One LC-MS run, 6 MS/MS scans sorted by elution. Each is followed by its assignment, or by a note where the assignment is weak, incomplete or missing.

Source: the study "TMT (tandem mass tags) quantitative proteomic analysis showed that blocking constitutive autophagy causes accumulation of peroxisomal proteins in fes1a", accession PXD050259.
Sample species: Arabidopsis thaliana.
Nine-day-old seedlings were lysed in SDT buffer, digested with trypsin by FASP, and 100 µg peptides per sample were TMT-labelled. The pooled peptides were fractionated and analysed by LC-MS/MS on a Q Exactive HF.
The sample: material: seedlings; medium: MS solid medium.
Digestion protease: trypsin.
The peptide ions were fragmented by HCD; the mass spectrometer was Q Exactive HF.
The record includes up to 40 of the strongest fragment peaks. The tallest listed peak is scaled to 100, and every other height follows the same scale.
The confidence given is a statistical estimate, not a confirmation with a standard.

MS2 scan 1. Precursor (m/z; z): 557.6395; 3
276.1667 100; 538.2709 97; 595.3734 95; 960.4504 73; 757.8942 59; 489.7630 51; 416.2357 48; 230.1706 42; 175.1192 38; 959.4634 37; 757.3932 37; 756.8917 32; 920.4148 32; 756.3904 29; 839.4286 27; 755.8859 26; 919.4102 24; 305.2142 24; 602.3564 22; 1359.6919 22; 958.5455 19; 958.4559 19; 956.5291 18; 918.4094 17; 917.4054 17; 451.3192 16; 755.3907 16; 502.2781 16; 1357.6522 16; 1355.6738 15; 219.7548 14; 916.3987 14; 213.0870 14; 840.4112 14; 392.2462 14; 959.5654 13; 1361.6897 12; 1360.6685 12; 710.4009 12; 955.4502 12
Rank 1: (+304.21)-SARPDEN(+0.98)GSK(+304.21) picked at isotope +1
P(correct): 0.35
Other candidates: none
Precursor neutral mass: 1669.897 Da (M+1 peak)
Fragment ions:
276.1667 100 "n/a"; 538.2709 97 "b7++"; 595.3734 95 "y3"; 960.4504 73 "n/a"; 757.8942 59 "n/a"; 489.7630 51 "n/a"; 416.2357 48 "b5++"; 230.1706 42 "n/a"; 175.1192 38 "n/a"; 959.4634 37 "n/a"; 757.3932 37 "n/a"; 756.8917 32 "n/a"; 920.4148 32 "n/a"; 756.3904 29 "n/a"; 839.4286 27 "n/a"; 755.8859 26 "n/a"; 919.4102 24 "n/a"; 305.2142 24 "tag ion"; 602.3564 22 "b3-NH3"; 1359.6919 22 "n/a"; 958.5455 19 "n/a"; 958.4559 19 "n/a"; 956.5291 18 "n/a"; 918.4094 17 "n/a"; 917.4054 17 "n/a"; 451.3192 16 "y1"; 755.3907 16 "n/a"; 502.2781 16 "n/a"; 1357.6522 16 "n/a"; 1355.6738 15 "n/a"; 219.7548 14 "n/a"; 916.3987 14 "n/a"; 213.0870 14 "n/a"; 840.4112 14 "n/a"; 392.2462 14 "b1"; 959.5654 13 "n/a"; 1361.6897 12 "n/a"; 1360.6685 12 "n/a"; 710.4009 12 "y4"; 955.4502 12 "n/a"

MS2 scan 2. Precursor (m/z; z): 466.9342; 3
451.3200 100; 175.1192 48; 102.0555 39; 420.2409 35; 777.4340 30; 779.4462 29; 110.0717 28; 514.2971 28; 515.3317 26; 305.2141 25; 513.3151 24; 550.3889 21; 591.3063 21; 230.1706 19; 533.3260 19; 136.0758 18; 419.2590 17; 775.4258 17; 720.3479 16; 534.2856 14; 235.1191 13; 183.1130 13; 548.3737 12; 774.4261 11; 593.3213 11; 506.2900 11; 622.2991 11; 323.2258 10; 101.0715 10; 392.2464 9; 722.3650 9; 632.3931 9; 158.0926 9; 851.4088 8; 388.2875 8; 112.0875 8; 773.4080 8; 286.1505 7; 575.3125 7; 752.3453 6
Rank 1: (+304.21)-NDGEQVK(+304.21) picked at isotope +1
P(correct): 0.99
Other candidates: none
Backbone bonds with an ion: 6 of 6 | Precursor neutral mass: 1397.781 Da (M+1 peak)
Fragment ions:
451.3200 100 "y1"; 175.1192 48 "n/a"; 102.0555 39 "immonium E"; 420.2409 35 "n/a"; 777.4340 30 "n/a"; 779.4462 29 "n/a"; 110.0717 28 "n/a"; 514.2971 28 "n/a"; 515.3317 26 "n/a"; 305.2141 25 "tag ion"; 513.3151 24 "n/a"; 550.3889 21 "y2"; 591.3063 21 "b3"; 230.1706 19 "n/a"; 533.3260 19 "n/a"; 136.0758 18 "n/a"; 419.2590 17 "b1"; 775.4258 17 "n/a"; 720.3479 16 "b4"; 534.2856 14 "b2"; 235.1191 13 "n/a"; 183.1130 13 "n/a"; 548.3737 12 "n/a"; 774.4261 11 "n/a"; 593.3213 11 "n/a"; 506.2900 11 "a2"; 622.2991 11 "n/a"; 323.2258 10 "n/a"; 101.0715 10 "immonium Q"; 392.2464 9 "n/a"; 722.3650 9 "n/a"; 632.3931 9 "n/a"; 158.0926 9 "n/a"; 851.4088 8 "n/a"; 388.2875 8 "n/a"; 112.0875 8 "n/a"; 773.4080 8 "n/a"; 286.1505 7 "n/a"; 575.3125 7 "n/a"; 752.3453 6 "n/a"

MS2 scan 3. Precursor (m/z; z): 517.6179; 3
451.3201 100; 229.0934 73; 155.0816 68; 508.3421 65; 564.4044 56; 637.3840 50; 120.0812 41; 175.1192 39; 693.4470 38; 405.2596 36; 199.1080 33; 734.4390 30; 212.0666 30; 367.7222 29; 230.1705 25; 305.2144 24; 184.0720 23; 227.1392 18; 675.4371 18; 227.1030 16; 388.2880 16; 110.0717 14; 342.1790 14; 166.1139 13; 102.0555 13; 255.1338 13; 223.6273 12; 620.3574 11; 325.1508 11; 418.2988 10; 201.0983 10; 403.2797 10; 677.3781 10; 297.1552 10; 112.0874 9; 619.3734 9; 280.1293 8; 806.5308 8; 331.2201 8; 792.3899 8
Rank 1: no reliable match
Precursor neutral mass: 1549.832 Da

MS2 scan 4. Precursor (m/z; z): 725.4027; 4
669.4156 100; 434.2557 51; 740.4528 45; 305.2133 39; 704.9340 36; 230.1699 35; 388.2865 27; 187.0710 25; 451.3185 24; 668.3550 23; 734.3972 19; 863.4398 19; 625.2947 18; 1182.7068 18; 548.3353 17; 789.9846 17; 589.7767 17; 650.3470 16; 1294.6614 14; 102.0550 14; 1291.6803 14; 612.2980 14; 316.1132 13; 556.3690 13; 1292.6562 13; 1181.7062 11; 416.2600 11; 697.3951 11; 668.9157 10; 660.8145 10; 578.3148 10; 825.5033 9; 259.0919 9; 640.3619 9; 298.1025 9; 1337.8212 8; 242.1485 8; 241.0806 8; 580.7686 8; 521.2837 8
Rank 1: K(+304.21)DGEEGEEAAVAAPEEVK(+304.21)K(+304.21)
P(correct): 0.99
Other candidates: none
Backbone bonds with an ion: 11 of 18 | Protein match: Small ribosomal subunit protein eS8z (RPS8A, Q93VG5) | Precursor neutral mass: 2897.582 Da
Fragment ions:
669.4156 100 "y6++"; 434.2557 51 "n/a"; 740.4528 45 "y8++"; 305.2133 39 "tag ion"; 704.9340 36 "y7++"; 230.1699 35 "n/a"; 388.2865 27 "n/a"; 187.0710 25 "internal GE"; 451.3185 24 "y1"; 668.3550 23 "n/a"; 734.3972 19 "b4"; 863.4398 19 "b5"; 625.2947 18 "b9++"; 1182.7068 18 "n/a"; 548.3353 17 "b2"; 789.9846 17 "y9++"; 589.7767 17 "b8++"; 650.3470 16 "n/a"; 1294.6614 14 "n/a"; 102.0550 14 "immonium E"; 1291.6803 14 "n/a"; 612.2980 14 "n/a"; 316.1132 13 "internal GEE"; 556.3690 13 "y4++"; 1292.6562 13 "n/a"; 1181.7062 11 "n/a"; 416.2600 11 "n/a"; 697.3951 11 "n/a"; 668.9157 10 "n/a"; 660.8145 10 "b10++"; 578.3148 10 "n/a"; 825.5033 9 "y10++"; 259.0919 9 "internal EE"; 640.3619 9 "n/a"; 298.1025 9 "internal GEE-H2O"; 1337.8212 8 "y6"; 242.1485 8 "internal AAV"; 241.0806 8 "internal EE-H2O"; 580.7686 8 "b8-H2O++"; 521.2837 8 "n/a"

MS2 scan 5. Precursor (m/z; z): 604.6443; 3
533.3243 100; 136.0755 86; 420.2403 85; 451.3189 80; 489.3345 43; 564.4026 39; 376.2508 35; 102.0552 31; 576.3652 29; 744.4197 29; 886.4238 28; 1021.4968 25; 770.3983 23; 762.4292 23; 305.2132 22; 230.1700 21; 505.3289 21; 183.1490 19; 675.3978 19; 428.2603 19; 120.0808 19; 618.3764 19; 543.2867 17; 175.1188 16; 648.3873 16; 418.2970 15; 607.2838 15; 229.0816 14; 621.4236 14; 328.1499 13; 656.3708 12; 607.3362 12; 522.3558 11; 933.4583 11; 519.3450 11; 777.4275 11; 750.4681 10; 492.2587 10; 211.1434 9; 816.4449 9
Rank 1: (+304.21)-AIEGSVDDLDLM(+15.99)GR picked at isotope +1
P(correct): 0.99
Other candidates: none
Backbone bonds with an ion: 8 of 13 | Precursor neutral mass: 1810.911 Da (M+1 peak)
Fragment ions:
533.3243 100 "n/a"; 136.0755 86 "n/a"; 420.2403 85 "n/a"; 451.3189 80 "n/a"; 489.3345 43 "b2"; 564.4026 39 "n/a"; 376.2508 35 "b1"; 102.0552 31 "immonium E"; 576.3652 29 "n/a"; 744.4197 29 "b5-H2O"; 886.4238 28 "y8-CH4SO"; 1021.4968 25 "n/a"; 770.3983 23 "n/a"; 762.4292 23 "b5"; 305.2132 22 "tag ion"; 230.1700 21 "n/a"; 505.3289 21 "n/a"; 183.1490 19 "n/a"; 675.3978 19 "b4"; 428.2603 19 "y4-CH4SO"; 120.0808 19 "n/a"; 618.3764 19 "b3"; 543.2867 17 "y5-CH4SO"; 175.1188 16 "y1"; 648.3873 16 "n/a"; 418.2970 15 "n/a"; 607.2838 15 "y5"; 229.0816 14 "n/a"; 621.4236 14 "n/a"; 328.1499 13 "n/a"; 656.3708 12 "y6-CH4SO"; 607.3362 12 "n/a"; 522.3558 11 "n/a"; 933.4583 11 "n/a"; 519.3450 11 "n/a"; 777.4275 11 "n/a"; 750.4681 10 "n/a"; 492.2587 10 "y4"; 211.1434 9 "n/a"; 816.4449 9 "n/a"

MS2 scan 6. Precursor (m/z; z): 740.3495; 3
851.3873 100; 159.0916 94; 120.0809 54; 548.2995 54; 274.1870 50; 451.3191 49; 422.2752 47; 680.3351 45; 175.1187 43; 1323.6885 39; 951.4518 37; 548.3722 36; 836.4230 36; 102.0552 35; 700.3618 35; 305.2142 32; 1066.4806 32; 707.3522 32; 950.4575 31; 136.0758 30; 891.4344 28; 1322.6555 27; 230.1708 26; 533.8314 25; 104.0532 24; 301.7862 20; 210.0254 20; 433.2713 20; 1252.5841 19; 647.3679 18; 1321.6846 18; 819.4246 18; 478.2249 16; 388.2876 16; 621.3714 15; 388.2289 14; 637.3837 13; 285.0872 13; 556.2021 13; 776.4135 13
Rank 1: (+304.21)-GGEMGDVW(+15.99)DDGVYENVR picked at isotope +1
P(correct): 0.90
Other candidates: none
Backbone bonds with an ion: 10 of 16 | Precursor neutral mass: 2218.027 Da (M+1 peak)
Fragment ions:
851.3873 100 "b6"; 159.0916 94 "immonium W"; 120.0809 54 "n/a"; 548.2995 54 "b3"; 274.1870 50 "y2"; 451.3191 49 "n/a"; 422.2752 47 "n/a"; 680.3351 45 "y5"; 175.1187 43 "y1"; 1323.6885 39 "n/a"; 951.4518 37 "y8"; 548.3722 36 "n/a"; 836.4230 36 "y7"; 102.0552 35 "immonium E"; 700.3618 35 "n/a"; 305.2142 32 "tag ion"; 1066.4806 32 "y9"; 707.3522 32 "n/a"; 950.4575 31 "b7"; 136.0758 30 "immonium Y"; 891.4344 28 "n/a"; 1322.6555 27 "n/a"; 230.1708 26 "n/a"; 533.8314 25 "n/a"; 104.0532 24 "immonium M"; 301.7862 20 "n/a"; 210.0254 20 "n/a"; 433.2713 20 "n/a"; 1252.5841 19 "n/a"; 647.3679 18 "n/a"; 1321.6846 18 "n/a"; 819.4246 18 "n/a"; 478.2249 16 "n/a"; 388.2876 16 "n/a"; 621.3714 15 "n/a"; 388.2289 14 "y3"; 637.3837 13 "n/a"; 285.0872 13 "n/a"; 556.2021 13 "n/a"; 776.4135 13 "n/a"